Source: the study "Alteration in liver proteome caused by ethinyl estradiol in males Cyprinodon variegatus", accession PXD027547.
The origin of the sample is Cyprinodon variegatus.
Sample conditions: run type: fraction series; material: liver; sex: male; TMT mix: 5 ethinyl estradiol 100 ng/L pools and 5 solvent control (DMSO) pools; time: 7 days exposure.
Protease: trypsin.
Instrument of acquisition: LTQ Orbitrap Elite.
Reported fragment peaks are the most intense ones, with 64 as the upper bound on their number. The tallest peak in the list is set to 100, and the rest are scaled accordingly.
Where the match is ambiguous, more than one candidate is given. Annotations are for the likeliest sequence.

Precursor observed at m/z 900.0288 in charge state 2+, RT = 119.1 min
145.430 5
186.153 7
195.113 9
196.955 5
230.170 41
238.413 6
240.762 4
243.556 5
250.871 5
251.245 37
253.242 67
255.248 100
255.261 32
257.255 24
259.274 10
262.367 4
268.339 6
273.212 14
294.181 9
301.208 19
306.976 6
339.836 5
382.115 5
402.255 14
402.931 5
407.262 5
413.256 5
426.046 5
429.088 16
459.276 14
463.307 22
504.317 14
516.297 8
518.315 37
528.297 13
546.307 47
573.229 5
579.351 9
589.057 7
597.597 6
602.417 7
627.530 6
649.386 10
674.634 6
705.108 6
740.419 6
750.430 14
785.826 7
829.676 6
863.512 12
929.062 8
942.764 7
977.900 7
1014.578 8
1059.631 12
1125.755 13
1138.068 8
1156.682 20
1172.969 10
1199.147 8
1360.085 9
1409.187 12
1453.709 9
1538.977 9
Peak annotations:
463.307	y2 +SK[TMT6plex]
649.386	y3 +W
750.430	y4 +T
863.512	y5 +I
1059.631	y7 +PV
1156.682	y8 +P
301.208	b1 +[TMT6plex]-A
402.255	b2 +T
459.276	b3 +G
546.307	b4 +S
740.419	b6 +PP
528.297	b4-H2O
273.212	a1
518.315	a4
294.181	internal PPV
407.262	internal PPVI
504.317	internal PPPVI
230.170	tag ion
Putative peptide: [TMT6plex]-ATGSPPPVITWSK[TMT6plex] (0.99)
PTMs: a TMT 6/10/11-plex tag on the N-terminus and a TMT 6/10/11-plex tag on K13
Formula: C78[13C]8H137N17[15N]2O22
Explained intensity: 37%
Bonds covered: 10 of 12
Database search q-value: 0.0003
Measured neutral mass: 1798.043 Da